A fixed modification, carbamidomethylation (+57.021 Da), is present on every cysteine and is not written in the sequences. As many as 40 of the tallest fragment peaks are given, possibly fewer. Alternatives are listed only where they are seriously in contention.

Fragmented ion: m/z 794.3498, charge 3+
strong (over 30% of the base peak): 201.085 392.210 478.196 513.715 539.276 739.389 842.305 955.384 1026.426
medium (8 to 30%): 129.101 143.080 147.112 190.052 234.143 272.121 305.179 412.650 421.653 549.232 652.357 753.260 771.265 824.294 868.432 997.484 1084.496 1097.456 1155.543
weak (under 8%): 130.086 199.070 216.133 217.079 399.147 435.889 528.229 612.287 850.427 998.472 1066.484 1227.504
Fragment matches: y1-H2O+ at 129.101, y1-NH3+ at 130.086, int(AA) at 143.080, y1+ at 147.112, b1+ at 190.052, int(SE-H2O) at 199.070, int(AE) at 201.085, y2-H2O+ at 216.133, int(SE) at 217.079, y2+ at 234.143, int(AAE) at 272.121, y3+ at 305.179, y4+ at 392.210, b7-H2O++ at 412.650, b7++ at 421.653, b8++ at 478.196, b9++ at 513.715, y5+ at 539.276, b10++ at 549.232, y6+ at 652.357, y7+ at 739.389, b6-H2O+ at 753.260, b6+ at 771.265, b7-H2O+ at 824.294, b7+ at 842.305, y8-H2O+ at 850.427, y8+ at 868.432, b8+ at 955.384, y9+ at 997.484, b9+ at 1026.426, y10-H2O+ at 1066.484, y10+ at 1084.496, b10+ at 1097.456, y11+ at 1155.543
Candidates, best first: {"(ac)-M(ox)ENHNSALAAEASEESLFSASK": "99%"}
Modified residues: acetylation on the N-terminus and oxidation on M1
Monoisotopic mass: 2380.0489 Da
Explained intensity: 96%
Cleavages seen: 17 of 21
Protein match: Heat shock transcription factor, Y-linked (HSFY1, Q96LI6)
Residues: 222-243
Measured neutral mass: 2380.028 Da

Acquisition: Species: Homo sapiens. Ion dissociation was performed by HCD.